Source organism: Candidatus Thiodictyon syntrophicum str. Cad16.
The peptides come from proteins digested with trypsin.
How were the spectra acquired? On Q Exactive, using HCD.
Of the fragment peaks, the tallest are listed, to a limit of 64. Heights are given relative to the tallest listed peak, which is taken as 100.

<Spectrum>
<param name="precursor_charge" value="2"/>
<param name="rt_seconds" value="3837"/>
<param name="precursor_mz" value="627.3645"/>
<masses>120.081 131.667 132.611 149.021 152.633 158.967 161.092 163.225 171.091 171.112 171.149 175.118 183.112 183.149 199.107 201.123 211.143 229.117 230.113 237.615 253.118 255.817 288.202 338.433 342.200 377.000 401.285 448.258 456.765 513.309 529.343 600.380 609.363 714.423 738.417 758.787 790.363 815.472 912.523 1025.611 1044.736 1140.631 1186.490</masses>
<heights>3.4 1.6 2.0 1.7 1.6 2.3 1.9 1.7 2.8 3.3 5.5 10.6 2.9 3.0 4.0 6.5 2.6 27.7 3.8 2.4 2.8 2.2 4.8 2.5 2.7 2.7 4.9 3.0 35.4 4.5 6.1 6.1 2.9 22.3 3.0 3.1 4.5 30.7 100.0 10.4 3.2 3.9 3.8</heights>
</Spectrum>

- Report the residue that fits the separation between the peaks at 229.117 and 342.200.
  With a residue mass of 113.084, leucine or isoleucine (L/I) matches the gap of 113.083.

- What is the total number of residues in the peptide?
  Number of residues: 11.

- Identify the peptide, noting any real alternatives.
  IDLPTNAQLIR
Estimated probability: 99%

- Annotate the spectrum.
  y8 at 912.523, y8++ at 456.765, y7 at 815.472, b2 at 229.117, y6 at 714.423, y1 at 175.118, y9 at 1025.611, a2 at 201.123, y4 at 529.343, y5 at 600.380, y3 at 401.285, y2 at 288.202, y9++ at 513.309, internal PT at 199.107, y10 at 1140.631, internal PT-CO at 171.112, internal LP-CO at 183.149, b3 at 342.200, internal LP at 211.143

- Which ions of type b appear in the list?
  b2 and b3.

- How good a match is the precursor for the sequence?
  Since the calculated m/z is 627.3642, the error works out to +0.4 ppm.